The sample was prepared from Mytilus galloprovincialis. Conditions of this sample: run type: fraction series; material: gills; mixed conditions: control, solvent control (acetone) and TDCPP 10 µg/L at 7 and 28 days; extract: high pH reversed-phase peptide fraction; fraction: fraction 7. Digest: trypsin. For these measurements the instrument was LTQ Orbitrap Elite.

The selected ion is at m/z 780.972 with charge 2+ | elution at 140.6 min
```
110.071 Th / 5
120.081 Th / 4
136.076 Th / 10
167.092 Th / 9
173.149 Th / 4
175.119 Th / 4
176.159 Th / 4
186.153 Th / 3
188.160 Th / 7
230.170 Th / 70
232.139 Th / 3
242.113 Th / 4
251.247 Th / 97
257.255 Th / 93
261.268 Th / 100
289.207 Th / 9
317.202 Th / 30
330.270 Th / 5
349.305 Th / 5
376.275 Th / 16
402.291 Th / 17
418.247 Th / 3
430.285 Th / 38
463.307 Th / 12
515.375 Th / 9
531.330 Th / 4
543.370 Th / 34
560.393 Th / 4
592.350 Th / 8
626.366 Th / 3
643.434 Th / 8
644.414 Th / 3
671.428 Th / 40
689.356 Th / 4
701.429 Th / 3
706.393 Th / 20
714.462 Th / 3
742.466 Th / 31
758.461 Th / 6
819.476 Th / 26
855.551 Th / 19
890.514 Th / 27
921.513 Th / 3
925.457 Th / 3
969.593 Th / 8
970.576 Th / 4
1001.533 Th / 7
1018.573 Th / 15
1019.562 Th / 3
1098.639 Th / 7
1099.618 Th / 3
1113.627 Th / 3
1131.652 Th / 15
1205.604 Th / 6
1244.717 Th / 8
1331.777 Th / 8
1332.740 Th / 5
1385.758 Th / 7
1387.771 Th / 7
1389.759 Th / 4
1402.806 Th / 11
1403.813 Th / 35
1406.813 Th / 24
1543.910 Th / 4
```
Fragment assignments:
| m/z | ion |
|---|---|
| 376.275 | y1 |
| 463.307 | y2 |
| 592.350 | y3 |
| 706.393 | y4 |
| 819.476 | y5 |
| 890.514 | y6 |
| 1018.573 | y7 |
| 1131.652 | y8 |
| 317.202 | b1 |
| 430.285 | b2 |
| 543.370 | b3 |
| 671.428 | b4 |
| 742.466 | b5 |
| 855.551 | b6 |
| 969.593 | b7 |
| 1098.639 | b8 |
| 289.207 | a1 |
| 402.291 | a2 |
| 515.375 | a3 |
| 643.434 | a4 |
| 230.170 | intact tag |
Leading candidate: [TMT6plex]-SLLQALNESK[TMT6plex] (prob. 99%)
Mods: a TMT 6/10/11-plex tag on the N-terminus and a TMT 6/10/11-plex tag on K10; Chemical formula: C63[13C]8H123N15[15N]2O21; Intensity explained: 46%; Organism: Mytilus galloprovincialis; Order not fixed by the main ion series: none